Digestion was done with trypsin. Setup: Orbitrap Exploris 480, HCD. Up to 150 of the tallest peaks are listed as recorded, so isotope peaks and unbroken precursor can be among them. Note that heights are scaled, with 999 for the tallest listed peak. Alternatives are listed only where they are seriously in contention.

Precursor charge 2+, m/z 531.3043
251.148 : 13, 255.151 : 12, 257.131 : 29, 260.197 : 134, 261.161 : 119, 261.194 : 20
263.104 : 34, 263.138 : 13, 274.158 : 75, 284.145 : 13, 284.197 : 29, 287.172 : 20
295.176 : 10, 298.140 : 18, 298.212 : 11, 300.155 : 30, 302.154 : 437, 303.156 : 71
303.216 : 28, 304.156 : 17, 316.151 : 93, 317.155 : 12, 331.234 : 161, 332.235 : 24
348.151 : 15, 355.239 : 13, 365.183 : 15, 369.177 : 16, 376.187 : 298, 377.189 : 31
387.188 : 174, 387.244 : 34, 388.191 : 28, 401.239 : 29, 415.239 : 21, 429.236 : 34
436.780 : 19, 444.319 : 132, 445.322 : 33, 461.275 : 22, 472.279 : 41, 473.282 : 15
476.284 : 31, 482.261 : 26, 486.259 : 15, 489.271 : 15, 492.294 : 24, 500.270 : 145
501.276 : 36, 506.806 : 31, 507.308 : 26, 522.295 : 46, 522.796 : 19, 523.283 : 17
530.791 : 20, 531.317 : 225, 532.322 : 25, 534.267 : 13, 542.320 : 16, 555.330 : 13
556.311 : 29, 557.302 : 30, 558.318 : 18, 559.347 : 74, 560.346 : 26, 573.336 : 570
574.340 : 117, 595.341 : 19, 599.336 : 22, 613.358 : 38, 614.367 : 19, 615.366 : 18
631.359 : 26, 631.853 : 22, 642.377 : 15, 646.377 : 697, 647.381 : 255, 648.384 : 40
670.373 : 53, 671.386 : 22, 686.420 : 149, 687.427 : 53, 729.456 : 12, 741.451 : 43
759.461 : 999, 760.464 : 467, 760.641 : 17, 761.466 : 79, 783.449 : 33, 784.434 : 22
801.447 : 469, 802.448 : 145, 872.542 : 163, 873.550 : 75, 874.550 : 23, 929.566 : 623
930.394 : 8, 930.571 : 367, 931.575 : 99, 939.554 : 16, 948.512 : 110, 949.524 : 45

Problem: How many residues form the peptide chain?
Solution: 9 residues.

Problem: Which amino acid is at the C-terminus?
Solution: Arginine (R)

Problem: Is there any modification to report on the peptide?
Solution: None.

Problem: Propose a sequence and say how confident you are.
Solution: LFDLPTSLR
Posterior probability: 0.99

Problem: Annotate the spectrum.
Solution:
476.284: y4
573.336: y5
287.172: y5²⁺
686.420: y6
801.447: y7
948.512: y8
261.161: b2
376.187: b3
489.271: b4
555.330: y5-H2O
556.311: y5-NH3
461.275: a4
522.295: parent-H2O²⁺
377.189: b3+i
522.796: parent-H2O²⁺+i
574.340: y5+i
687.427: y6+i
802.448: y7+i
Probably mixed in: MGILSDIALK, 2+, precursor 530.81. Ions: y2 260.197, b3 302.154, y3 331.234, b4 415.239, y4 444.319, y5 559.347, y6 646.377, y7 759.461, y8 872.542, y9 929.566